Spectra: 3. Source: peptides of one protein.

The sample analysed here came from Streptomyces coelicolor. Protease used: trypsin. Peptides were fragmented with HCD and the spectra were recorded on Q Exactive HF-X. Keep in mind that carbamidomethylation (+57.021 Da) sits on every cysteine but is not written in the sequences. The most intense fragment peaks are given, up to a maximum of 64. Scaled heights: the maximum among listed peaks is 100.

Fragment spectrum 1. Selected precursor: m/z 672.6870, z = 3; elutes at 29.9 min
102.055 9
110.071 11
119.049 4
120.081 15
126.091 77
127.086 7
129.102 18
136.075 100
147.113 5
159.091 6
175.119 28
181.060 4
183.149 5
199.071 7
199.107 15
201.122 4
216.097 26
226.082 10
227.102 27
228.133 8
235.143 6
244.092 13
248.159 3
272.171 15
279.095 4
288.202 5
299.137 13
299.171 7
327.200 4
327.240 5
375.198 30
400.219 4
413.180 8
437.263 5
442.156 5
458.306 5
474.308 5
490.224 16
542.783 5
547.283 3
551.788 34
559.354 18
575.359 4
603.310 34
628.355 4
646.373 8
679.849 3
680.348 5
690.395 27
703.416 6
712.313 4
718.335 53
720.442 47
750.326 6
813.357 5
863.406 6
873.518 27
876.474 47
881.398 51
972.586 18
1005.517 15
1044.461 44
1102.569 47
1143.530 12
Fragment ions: 175.119 (y1), 375.198 (y3), 490.224 (y4), 603.310 (y5), 718.335 (y6), 881.398 (y7), 1044.461 (y8), 1143.530 (y9), 327.240 (b3), 474.308 (b4), 575.359 (b5), 703.416 (b7), 873.518 (b8), 437.263 (b8++), 972.586 (b9), 228.133 (int(GK[+42.0106])), 279.095 (int(YD)), 299.171 (int(AGK[+42.0106])), 327.200 (int(GK[+42.0106]V)), 400.219 (int(TAGK[+42.0106])), 102.055 (immonium E), 120.081 (immonium F), 126.091 (immonium K(ac)-NH3), 136.075 (immonium Y)
Proposed peptide: KVVFTAGK[+42.0106]VYYDLDAER (high)

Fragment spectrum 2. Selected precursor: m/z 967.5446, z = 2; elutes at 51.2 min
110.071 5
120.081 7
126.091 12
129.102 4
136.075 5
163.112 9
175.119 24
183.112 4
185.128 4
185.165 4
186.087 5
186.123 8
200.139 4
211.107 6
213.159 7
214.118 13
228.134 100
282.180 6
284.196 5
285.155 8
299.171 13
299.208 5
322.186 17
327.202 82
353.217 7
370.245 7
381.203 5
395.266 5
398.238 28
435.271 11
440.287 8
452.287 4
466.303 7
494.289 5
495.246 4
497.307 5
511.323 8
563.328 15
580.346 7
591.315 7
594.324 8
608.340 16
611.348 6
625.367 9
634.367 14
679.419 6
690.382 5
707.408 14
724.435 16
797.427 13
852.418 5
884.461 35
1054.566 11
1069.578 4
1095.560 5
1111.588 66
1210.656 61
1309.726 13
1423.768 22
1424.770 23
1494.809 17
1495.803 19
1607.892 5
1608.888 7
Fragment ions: 175.119 (y1), 322.186 (y2), 435.271 (y3), 563.328 (y4), 634.367 (y5), 797.427 (y6), 884.461 (y7), 1054.566 (y8), 1111.588 (y9), 1210.656 (y10), 1309.726 (y11), 1423.768 (y12), 1494.809 (y13), 1607.892 (y14), 228.134 (b2), 327.202 (b3), 440.287 (b4), 511.323 (b5), 625.367 (b6), 724.435 (b7), 211.107 (b2-NH3), 608.340 (b6-NH3), 707.408 (b7-NH3), 200.139 (a2), 299.208 (a3), 185.128 (int(LA)), 185.165 (int(VL-CO)), 186.087 (int(AN)), 186.123 (int(NV-CO)), 213.159 (int(VL)), 214.118 (int(NV)), 284.196 (int(VLA)), 285.155 (int(ANV)), 299.171 (int(LAN)), 398.238 (int(NVLA)), 120.081 (immonium F), 126.091 (immonium K(ac)-NH3), 136.075 (immonium Y), 1424.770 (y12 13C), 1495.803 (y13 13C), 1608.888 (y14 13C)
Proposed peptide: LNVLANVVGK[+42.0106]SYAQIFR (high)

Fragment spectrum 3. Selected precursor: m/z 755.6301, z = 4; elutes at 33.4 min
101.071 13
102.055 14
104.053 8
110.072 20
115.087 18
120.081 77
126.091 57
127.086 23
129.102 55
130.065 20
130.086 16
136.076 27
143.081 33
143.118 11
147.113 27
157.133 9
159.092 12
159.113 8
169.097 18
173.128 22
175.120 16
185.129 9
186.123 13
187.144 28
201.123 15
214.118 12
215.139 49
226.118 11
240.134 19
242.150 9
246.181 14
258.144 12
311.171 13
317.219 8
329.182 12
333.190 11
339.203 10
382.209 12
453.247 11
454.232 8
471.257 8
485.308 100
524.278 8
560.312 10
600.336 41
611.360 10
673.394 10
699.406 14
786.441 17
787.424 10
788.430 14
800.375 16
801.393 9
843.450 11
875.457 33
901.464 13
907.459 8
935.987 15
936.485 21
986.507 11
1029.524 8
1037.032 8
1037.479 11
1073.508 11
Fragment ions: 147.113 (y1), 246.181 (y2), 317.219 (y3), 159.113 (y3++), 485.308 (y5), 600.336 (y6), 699.406 (y7), 786.441 (y8), 901.464 (y9), 1073.508 (y11), 843.450 (y16++), 935.987 (y18++), 986.507 (y19++), 1037.032 (y20++), 143.081 (b2), 214.118 (b3), 471.257 (b5), 800.375 (b8), 129.102 (y1-H2O), 130.086 (y1-NH3), 453.247 (b5-H2O), 454.232 (b5-NH3), 524.278 (b6-H2O), 115.087 (a2), 186.123 (a3), 169.097 (int(PA)), 240.134 (int(PAA)), 242.150 (int(K[+42.0106]A)), 258.144 (int(SK[+42.0106])), 311.171 (int(ASK[+42.0106]-H2O)), 329.182 (int(ASK[+42.0106])), 339.203 (int(PAAV)), 101.071 (immonium Q), 102.055 (immonium E), 120.081 (immonium F), 126.091 (immonium K(ac)-NH3), 143.118 (immonium K(ac)), 936.485 (y18++ 13C)
Proposed peptide: AAASK[+42.0106]AEEFTTGQFRPVIGDDSVDPAAVK (high)

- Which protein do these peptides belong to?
  Multifunctional 2-oxoglutarate metabolism enzyme (SCO5281, Q9FBR4).

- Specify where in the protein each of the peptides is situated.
  LNVLANVVGKSYAQIFR (597-613), AAASKAEEFTTGQFRPVIGDDSVDPAAVK (1119-1147), KVVFTAGKVYYDLDAER (1148-1164).

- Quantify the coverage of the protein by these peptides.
  5% coverage, from 63 of 1272 residues.